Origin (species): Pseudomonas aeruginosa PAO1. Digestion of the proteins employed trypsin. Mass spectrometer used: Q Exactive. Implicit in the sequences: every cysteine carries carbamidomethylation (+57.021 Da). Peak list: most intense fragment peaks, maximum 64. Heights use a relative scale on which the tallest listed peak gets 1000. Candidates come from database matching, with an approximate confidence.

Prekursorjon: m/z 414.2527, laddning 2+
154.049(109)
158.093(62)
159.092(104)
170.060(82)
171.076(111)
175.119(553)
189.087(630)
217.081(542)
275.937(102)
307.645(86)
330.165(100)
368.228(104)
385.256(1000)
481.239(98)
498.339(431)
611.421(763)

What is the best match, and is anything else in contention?
SELLPLR - 0.99

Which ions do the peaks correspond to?
175.119,y1
385.256,y3
498.339,y4
611.421,y5
217.081,b2
330.165,b3
158.093,y1-NH3
368.228,y3-NH3
189.087,a2

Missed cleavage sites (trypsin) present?
No.